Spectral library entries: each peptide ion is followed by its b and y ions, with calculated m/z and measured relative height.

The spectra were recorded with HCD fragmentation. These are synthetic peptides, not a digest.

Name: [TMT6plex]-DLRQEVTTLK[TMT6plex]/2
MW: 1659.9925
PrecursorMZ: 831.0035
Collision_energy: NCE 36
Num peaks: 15
345.197 4 b1
376.276 13 y1
489.360 4 y2
590.407 4 y3
602.367 3 y8^2
614.382 4 b3
658.909 100 y9^2
691.455 5 y4
790.524 4 y5
871.484 4 b5
919.566 3 y6
1047.625 4 y7
1172.647 1 b8
1285.731 3 b9
1316.810 3 y9

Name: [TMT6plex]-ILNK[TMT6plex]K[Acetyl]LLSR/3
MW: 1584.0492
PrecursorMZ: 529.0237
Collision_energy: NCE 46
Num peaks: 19
175.119 100 y1
262.151 24 y2
343.254 64 b1
375.235 19 y3
456.338 30 b2
464.323 57 b4^2
488.319 19 y4
508.345 7 y6^2
549.376 78 b5^2
565.366 11 y7^2
570.381 26 b3
605.918 35 b6^2
621.908 37 y8^2
658.425 23 y5
662.460 4 b7^2
705.976 15 b8^2
1015.683 4 y6
1129.725 4 y7
1242.810 6 y8

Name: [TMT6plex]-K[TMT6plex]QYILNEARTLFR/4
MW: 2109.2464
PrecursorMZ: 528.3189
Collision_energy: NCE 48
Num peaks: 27
175.119 82 y1
294.218 16 b1^2
322.187 20 y2
346.714 6 y5^2
358.247 71 b2^2
382.232 46 y6^2
435.271 19 y3
439.779 100 b3^2
446.754 2 y7^2
496.321 49 b4^2
503.775 2 y8^2
525.652 7 b9^3
536.319 35 y4
552.863 21 b5^2
560.317 3 y9^2
587.428 5 b1
609.884 18 b6^2
616.859 4 y10^2
646.052 2 b12^3
674.405 6 b7^2
692.420 4 y5
698.391 4 y11^2
709.924 2 b8^2
715.487 3 b2
762.420 4 y12^2
878.550 5 b3
1006.543 2 y8

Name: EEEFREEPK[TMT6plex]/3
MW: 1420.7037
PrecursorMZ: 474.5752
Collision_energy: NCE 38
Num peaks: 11
237.168 30 y2^2
259.092 4 b2
376.276 50 y1
444.261 17 y5^2
473.328 100 y2
517.795 41 y6^2
582.317 40 y7^2
602.371 3 y3
646.838 10 y8^2
691.305 6 b5
731.414 5 y4

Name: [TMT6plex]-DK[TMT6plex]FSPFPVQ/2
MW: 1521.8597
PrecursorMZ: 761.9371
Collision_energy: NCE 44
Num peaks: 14
147.076 68 y1
246.145 20 y2
343.198 17 y3
345.197 50 b1
468.781 100 b4^2
490.266 1 y4
517.308 22 b5^2
590.842 39 b6^2
639.368 1 b7^2
702.455 19 b2
849.523 14 b3
936.555 13 b4
1033.608 3 b5
1180.677 5 b6

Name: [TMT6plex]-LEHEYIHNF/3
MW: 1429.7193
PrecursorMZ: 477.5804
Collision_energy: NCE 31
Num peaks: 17
166.086 15 y1
280.129 11 y2
305.182 40 b3^2
343.254 14 b1
369.703 84 b4^2
417.188 18 y3
451.234 100 b5^2
472.297 96 b2
507.777 32 b6^2
530.272 6 y4
576.306 20 b7^2
609.356 36 b3
633.327 6 b8^2
693.336 8 y5
738.398 38 b4
901.462 52 b5
1014.546 63 b6

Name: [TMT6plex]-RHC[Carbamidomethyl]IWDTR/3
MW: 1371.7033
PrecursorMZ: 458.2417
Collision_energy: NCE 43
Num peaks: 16
175.119 25 y1
193.639 2 b1^2
262.169 10 b2^2
276.167 100 y2
342.184 11 b3^2
386.271 6 b1
391.194 4 y3
398.726 5 b4^2
491.766 3 b5^2
523.330 2 b2
549.279 11 b6^2
577.273 7 y4
683.361 1 b3
690.357 3 y5
796.445 1 b4
850.388 2 y6

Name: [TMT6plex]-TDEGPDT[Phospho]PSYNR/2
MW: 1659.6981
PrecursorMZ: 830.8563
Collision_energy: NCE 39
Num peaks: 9
175.119 41 y1
289.162 9 y2
331.218 14 b1
446.245 57 b2
452.225 10 y3
575.287 26 b3
632.309 27 b4
636.310 100 y5
844.389 41 b6

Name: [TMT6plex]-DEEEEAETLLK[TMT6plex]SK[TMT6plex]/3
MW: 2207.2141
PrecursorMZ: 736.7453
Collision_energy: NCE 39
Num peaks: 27
345.197 100 b1
376.276 39 y1
410.786 16 y3^2
463.308 73 y2
467.328 18 y4^2
474.240 40 b2
523.871 13 y5^2
574.394 17 y6^2
603.282 36 b3
638.916 4 y7^2
674.434 10 y8^2
732.325 38 b4
738.956 7 y9^2
803.477 6 y10^2
820.566 21 y3
861.368 45 b5
867.998 3 y11^2
873.464 8 b11^2
932.405 24 b6
933.650 13 y4
1046.734 7 y5
1061.447 26 b7
1147.781 4 y6
1162.495 18 b8
1275.579 8 b9
1347.861 4 y8
1388.663 9 b10

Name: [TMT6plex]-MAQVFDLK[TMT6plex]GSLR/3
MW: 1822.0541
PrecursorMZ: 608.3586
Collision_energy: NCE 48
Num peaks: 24
175.119 86 y1
288.203 12 y2
361.211 67 b1
375.235 5 y3
395.261 4 y5^2
432.248 87 b2
451.803 38 y6^2
509.316 2 y7^2
560.306 100 b3
582.851 6 y8^2
632.385 6 y9^2
659.375 29 b4
696.414 6 y10^2
724.920 2 b9^2
731.933 4 y11^2
789.514 3 y5
806.443 5 b5
824.978 2 b11^2
902.598 12 y6
921.470 24 b6
1017.625 3 y7
1034.554 4 b7
1164.694 6 y8
1263.762 3 y9

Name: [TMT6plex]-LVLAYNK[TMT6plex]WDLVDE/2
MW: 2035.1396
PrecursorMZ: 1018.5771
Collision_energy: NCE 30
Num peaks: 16
343.254 41 b1
442.323 41 b2
555.407 30 b3
626.444 25 b4
630.908 12 b7^2
723.947 19 b8^2
781.461 100 b9^2
789.507 10 b5
838.003 44 b10^2
887.537 40 b11^2
903.550 6 b6
945.050 53 b12^2
1133.604 5 y7
1247.647 5 y8
1410.710 5 y9
1446.887 4 b8

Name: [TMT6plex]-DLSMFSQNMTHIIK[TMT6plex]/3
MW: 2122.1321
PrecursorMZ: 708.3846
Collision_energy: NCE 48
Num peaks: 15
345.197 49 b1
370.255 2 y4^2
376.276 78 y1
458.281 31 b2
489.360 100 y2
545.313 92 b3
602.444 42 y3
676.354 93 b4
739.503 9 y4
823.422 38 b5
840.550 4 y5
910.454 15 b6
1038.513 11 b7
1152.556 9 b8
1283.596 2 b9